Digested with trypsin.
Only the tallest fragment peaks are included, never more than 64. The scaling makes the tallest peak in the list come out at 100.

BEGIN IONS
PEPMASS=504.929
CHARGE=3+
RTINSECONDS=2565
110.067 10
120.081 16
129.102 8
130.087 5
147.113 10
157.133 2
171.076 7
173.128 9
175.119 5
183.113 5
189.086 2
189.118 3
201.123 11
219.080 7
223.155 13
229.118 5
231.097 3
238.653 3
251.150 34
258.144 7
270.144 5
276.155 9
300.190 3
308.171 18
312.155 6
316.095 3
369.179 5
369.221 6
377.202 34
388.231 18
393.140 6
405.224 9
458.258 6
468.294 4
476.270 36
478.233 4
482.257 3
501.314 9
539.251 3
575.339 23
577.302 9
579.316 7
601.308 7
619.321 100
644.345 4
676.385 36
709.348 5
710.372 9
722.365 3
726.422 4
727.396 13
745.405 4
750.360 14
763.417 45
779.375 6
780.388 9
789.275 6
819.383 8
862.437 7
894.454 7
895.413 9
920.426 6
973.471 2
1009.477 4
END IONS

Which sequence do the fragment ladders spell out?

Precursor record: m/z 504.929 | charge 3+ | neutral mass 1511.765 Da.

From the C-terminus, the y series, with water plus one proton (19.018) as its origin:
y1 147.113: +128.095 = K
y2 276.155: +129.042 = E
y3 377.202: +101.047 = T
y4 476.270: +99.068 = V
y5 575.339: +99.069 = V
y6 676.385: +101.046 = T
y7 763.417: +87.032 = S
y8 894.454: +131.037 = M
y9 1009.477: +115.023 = D
What remains between the final y ion and the whole peptide (MH+)? 503.30 = a stretch that the mass alone does not identify

b ladder, read from the N-terminal end, beginning with a proton (1.007):
b2 251.150: +250.143 = a gap (could be H + L/I, in either order)
b3 308.171: +57.021 = G
b4 405.224: +97.053 = P
b6 619.321: +214.097 = a gap (could be D + V, in either order)
b7 750.360: +131.039 = M

The complement of y 1009.477 lies 99.08 from b 405.224: V

What the steps support is (250.143 Da)GPVDMSTVVTEK; they leave the rest open.

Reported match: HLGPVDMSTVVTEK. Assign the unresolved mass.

250.143: HL, 250.143 by calculation
The peptide's calculated mass is 1511.765 Da.

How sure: secure, 99%
Peak annotations: {"y(1)-H2O": 129.102, "y(1)-NH3": 130.087, "y(1)": 147.113, "int. ST-H2O": 171.076, "int. TV-CO": 173.128, "int. TV-H2O": 183.113, "int. ST": 189.086, "int. TV": 201.123, "int. MS": 219.080, "a(2)": 223.155, "int. TE": 231.097, "b(2)": 251.150, "y(2)-H2O": 258.144, "y(2)": 276.155, "int. TVV": 300.190, "b(3)": 308.171, "int. PVD": 312.155, "int. GPVD": 369.179, "y(3)": 377.202, "b(4)": 405.224, "y(4)-H2O": 458.258, "y(4)": 476.270, "y(5)": 575.339, "b(6)-H2O": 601.308, "b(6)": 619.321, "y(6)": 676.385, "a(7)": 722.365, "y(7)-H2O": 745.405, "b(7)": 750.360, "y(7)": 763.417, "b(8)-H2O": 819.383, "y(8)": 894.454, "b(9)-H2O": 920.426, "y(9)": 1009.477}